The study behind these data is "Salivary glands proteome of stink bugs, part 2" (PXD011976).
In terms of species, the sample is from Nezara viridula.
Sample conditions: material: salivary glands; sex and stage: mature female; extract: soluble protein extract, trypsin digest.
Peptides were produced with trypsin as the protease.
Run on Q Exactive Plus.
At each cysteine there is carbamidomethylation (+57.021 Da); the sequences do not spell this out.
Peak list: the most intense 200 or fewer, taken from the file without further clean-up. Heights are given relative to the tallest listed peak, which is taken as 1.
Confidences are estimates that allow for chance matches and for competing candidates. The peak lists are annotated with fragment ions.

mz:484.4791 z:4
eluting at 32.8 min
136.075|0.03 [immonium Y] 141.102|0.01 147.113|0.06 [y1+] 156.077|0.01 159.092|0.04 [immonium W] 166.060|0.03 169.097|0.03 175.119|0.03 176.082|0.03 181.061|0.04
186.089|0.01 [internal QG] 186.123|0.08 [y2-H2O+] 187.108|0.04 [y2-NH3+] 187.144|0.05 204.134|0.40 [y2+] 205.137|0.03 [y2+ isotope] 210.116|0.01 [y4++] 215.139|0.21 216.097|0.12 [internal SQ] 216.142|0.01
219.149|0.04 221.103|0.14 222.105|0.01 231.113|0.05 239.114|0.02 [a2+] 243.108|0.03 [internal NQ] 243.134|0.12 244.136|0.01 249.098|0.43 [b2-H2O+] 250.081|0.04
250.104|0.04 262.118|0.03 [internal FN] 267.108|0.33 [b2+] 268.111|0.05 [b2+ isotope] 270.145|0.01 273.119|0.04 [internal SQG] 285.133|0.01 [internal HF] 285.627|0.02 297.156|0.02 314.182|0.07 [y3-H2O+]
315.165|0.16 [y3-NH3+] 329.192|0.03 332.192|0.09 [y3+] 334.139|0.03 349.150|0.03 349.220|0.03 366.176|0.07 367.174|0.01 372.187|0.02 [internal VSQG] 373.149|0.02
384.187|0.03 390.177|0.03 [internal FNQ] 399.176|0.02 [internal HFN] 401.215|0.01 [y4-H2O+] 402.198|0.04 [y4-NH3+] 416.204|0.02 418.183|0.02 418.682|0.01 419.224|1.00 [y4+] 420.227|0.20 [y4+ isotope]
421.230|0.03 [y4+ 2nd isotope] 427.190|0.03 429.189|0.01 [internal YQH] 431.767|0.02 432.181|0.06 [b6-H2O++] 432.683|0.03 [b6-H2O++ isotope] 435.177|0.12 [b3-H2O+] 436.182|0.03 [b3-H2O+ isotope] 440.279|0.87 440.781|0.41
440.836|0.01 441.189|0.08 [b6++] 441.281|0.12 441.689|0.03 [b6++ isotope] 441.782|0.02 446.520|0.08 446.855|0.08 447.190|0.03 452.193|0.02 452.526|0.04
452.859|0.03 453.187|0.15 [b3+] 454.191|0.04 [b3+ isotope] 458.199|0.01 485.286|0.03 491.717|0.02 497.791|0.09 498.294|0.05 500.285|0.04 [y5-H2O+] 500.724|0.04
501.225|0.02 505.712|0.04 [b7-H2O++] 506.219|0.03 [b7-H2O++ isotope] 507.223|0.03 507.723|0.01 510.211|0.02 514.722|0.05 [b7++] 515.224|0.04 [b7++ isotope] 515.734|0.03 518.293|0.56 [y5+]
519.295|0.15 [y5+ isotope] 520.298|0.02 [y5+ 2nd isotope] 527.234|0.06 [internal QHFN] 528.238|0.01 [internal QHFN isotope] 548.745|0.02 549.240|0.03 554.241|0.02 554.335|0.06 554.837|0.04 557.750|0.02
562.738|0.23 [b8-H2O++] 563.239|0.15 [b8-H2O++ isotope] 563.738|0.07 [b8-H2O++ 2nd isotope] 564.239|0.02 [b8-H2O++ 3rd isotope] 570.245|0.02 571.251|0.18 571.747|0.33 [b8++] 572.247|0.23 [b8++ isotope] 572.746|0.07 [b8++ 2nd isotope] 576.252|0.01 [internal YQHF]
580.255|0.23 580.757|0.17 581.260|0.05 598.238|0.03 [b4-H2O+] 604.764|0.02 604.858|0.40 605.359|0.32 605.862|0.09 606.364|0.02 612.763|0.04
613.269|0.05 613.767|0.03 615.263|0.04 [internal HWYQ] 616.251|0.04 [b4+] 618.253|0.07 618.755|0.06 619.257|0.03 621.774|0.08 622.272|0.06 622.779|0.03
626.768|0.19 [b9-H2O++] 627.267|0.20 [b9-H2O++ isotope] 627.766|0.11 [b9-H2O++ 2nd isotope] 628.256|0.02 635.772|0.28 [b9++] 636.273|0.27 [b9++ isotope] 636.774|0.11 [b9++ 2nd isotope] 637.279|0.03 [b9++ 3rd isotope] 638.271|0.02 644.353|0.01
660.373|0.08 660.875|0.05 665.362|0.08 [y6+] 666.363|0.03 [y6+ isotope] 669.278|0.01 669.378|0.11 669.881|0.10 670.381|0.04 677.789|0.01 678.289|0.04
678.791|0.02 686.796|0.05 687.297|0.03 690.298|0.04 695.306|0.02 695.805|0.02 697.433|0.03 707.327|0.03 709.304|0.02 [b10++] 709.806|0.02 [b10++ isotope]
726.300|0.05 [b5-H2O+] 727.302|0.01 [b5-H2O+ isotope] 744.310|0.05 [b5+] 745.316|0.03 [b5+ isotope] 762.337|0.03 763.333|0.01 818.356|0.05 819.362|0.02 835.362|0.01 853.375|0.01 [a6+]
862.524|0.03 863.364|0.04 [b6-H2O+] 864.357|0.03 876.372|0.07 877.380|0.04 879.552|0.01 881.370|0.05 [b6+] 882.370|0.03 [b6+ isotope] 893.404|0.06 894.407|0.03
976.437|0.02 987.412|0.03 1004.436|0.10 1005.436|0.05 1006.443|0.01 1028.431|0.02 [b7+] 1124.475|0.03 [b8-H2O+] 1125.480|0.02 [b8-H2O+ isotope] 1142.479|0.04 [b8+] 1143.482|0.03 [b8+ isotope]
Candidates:
1) EHWYQHFNQFVSQGK - 0.99
Modified residues: none
Theoretical neutral mass: 1933.8860 Da
Error: +0.7 ppm
Matched intensity: 54%
Cleavages seen: 13 of 14
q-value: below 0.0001
Protein: Uncharacterized protein (NEZAVI_LOCUS7854, A0A9P0MPP3)
Residues: 165-179
Order not shown by the fragments: E1-H2